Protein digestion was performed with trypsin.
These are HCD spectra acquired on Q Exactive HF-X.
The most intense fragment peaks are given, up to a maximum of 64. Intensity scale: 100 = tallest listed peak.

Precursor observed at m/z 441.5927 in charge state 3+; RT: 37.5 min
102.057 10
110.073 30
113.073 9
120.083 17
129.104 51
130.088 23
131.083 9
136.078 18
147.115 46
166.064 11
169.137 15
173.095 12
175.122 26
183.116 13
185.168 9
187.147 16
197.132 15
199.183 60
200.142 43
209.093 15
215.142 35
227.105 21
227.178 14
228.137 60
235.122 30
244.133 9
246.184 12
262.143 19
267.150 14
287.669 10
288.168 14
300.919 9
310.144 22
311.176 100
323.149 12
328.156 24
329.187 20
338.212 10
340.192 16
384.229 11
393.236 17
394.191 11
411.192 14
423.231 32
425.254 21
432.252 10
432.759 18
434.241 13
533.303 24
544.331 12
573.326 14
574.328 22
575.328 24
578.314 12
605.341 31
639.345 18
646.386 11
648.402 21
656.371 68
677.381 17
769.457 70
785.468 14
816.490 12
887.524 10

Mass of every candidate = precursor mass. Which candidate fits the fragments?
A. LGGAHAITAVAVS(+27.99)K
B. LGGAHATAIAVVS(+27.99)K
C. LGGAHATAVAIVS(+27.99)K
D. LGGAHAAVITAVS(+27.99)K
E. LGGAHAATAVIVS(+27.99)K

D fits best. The b and y ions that match come to 7 for A, 6 for B, 6 for C, 11 for D and 7 for E.

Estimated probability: 0.90
Matched peaks:
| m/z | ion |
|---|---|
| 110.073 | imm(H) |
| 129.104 | y1-18 |
| 130.088 | y1-17 |
| 147.115 | y1 |
| 200.142 | a3 |
| 228.137 | b3 |
| 244.133 | y2-18 |
| 262.143 | y2 |
| 323.149 | GGAH internal |
| 432.252 | y4 |
| 533.303 | y5 |
| 578.314 | b7 |
| 605.341 | y13^2+ |
| 646.386 | y6 |
| 677.381 | b8 |
| 816.490 | y8 |
| 887.524 | y9 |